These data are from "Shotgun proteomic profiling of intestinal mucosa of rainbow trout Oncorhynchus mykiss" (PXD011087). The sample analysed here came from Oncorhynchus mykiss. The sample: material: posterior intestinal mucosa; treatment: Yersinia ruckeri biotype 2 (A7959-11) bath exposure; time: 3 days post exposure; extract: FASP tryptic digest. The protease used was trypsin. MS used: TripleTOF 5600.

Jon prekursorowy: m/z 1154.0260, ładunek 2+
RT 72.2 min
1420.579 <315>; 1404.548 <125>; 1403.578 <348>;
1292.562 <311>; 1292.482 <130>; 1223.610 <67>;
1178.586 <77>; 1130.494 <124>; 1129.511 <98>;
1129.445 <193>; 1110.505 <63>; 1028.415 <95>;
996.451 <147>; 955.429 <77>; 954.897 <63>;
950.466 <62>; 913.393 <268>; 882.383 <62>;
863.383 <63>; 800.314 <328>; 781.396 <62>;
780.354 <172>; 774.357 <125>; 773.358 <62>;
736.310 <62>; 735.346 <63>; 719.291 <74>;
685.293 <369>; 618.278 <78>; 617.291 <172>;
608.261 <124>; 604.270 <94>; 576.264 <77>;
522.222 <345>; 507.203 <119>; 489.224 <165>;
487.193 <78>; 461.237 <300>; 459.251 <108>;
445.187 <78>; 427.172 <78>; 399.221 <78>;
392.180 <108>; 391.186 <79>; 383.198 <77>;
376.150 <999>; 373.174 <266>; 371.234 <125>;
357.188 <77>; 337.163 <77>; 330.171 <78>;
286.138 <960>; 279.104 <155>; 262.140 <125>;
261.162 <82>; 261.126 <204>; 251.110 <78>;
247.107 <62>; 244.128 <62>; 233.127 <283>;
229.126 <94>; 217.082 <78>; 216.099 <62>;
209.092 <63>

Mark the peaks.
262.140: y2 +DK, 391.186: y3 +E, 522.222: y4 +M, 685.293: y5 +Y, 800.314: y6 +D, 913.393: y7 +I, 1028.415: y8 +D, 1129.445: y9 +T, 1420.579: y11 +QY, 954.897: y15^2, 286.138: b3 +AVD, 399.221: b4 +L, 774.357: b7 +PYD, 1178.586: b10 +IQY, 244.128: y2-18, 373.174: y3-18, 1403.578: y11-17, 376.150: internal PYD, 392.180: internal YDI, 507.203: internal DIDY, 617.291: internal PYDIQ, 780.354: internal PYDIQY

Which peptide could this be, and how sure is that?
AVDLPYDIQYTDIDYMEDK (confidence 99%)

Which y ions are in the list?
y2, y3, y4, y5, y6, y7, y8, y9, y11 and y15.

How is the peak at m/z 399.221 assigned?
For m/z 399.221, the assignment is b4: the first 4 residues (AVDL), charge 1+.

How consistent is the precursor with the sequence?
The error is +3.2 ppm, given a calculated m/z of 1154.0223.

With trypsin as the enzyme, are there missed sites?
No.